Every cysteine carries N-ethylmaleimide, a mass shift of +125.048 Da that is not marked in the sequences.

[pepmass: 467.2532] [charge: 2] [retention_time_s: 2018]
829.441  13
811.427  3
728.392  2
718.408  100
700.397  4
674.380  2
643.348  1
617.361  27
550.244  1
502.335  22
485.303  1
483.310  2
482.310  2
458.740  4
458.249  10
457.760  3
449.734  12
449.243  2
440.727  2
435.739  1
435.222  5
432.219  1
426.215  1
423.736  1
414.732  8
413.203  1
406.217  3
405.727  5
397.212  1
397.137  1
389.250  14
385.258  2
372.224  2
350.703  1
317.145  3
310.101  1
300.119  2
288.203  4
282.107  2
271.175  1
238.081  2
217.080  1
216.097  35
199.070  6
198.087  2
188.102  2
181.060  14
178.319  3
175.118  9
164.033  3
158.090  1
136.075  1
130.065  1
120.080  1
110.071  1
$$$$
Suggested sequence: SQTDLTLR
Chance of being right: 99%
Mods: none
Chemical formula: C38H68N12O15
Monoisotopic mass: 932.4927 Da
Explained intensity: 77%
Order not shown by the fragments: none
Peaks accounted for: 158.090 (y1-17), 175.118 (y1), 188.102 (a2), 198.087 (b2-18), 199.070 (b2-17), 216.097 (b2), 217.080 (int TD), 271.175 (y2-17), 288.203 (y2), 300.119 (b3-17), 317.145 (b3), 350.703 (y6-18^2), 372.224 (y3-17), 389.250 (y3), 414.732 (y7-18^2), 423.736 (y7^2), 458.249 (precursor-18^2), 458.740 (precursor-17^2), 485.303 (y4-17), 502.335 (y4), 617.361 (y5), 700.397 (y6-18), 718.408 (y6), 829.441 (y7-17)

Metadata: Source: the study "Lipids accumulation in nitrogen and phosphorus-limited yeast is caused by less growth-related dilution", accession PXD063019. Species listed for the study: Yarrowia lipolytica and Rhodotorula toruloides. The sample: strain: IFO0880; material: cells; method: label-free data-dependent acquisition, Orbitrap Fusion Lumos. Proteolytic enzyme: trypsin. For these spectra the fragmentation method was HCD.